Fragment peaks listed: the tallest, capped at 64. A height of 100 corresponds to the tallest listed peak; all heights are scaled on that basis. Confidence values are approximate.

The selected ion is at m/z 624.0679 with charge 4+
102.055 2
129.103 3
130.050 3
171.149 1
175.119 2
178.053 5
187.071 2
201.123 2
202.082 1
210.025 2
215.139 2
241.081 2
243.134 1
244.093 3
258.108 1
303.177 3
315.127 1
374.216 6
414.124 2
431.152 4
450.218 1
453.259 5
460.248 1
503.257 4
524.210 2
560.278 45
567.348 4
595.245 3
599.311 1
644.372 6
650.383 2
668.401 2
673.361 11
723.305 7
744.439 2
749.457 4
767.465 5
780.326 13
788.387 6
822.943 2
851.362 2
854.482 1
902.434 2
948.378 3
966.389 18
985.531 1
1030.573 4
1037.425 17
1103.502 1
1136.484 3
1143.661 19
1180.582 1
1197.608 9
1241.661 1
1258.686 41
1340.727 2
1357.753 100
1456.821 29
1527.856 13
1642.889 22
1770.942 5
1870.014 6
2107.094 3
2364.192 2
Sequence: [Acetyl]-SEQHAQGADAVVDLNNELKTRR
Est. probability: 99%
Mods: acetylation on the N-terminus
Theoretical neutral mass: 2492.2368 Da
Precursor error: +2.3 ppm
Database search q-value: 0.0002
Protein's organism: Escherichia coli
Measured neutral mass: 2492.242 Da
Ions assigned: y1 (175.119), y8 (1030.573), y9 (1143.661), y10 (1258.686), y11 (1357.753), y11³⁺ (453.259), y12 (1456.821), y13 (1527.856), y14 (1642.889), y16 (1770.942), y18²⁺ (985.531), y19 (2107.094), y21 (2364.192), b1 (130.050), b4 (524.210), b5 (595.245), b6 (723.305), b7 (780.326), b8 (851.362), b9 (966.389), b10 (1037.425), y10-NH3 (1241.661), y11-NH3 (1340.727), b2-H2O (241.081), b9-H2O (948.378), a1 (102.055), internal-AD (187.071), internal-EL-CO (215.139), internal-EL (243.134), internal-NE (244.093), internal-EQ (258.108), internal-GADA (315.127)

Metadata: Taxon: Escherichia coli. The digesting enzyme was trypsin. The instrument used was Q Exactive Plus. Fragment m/z values are singly charged equivalents where a charge could be assigned, and as recorded otherwise.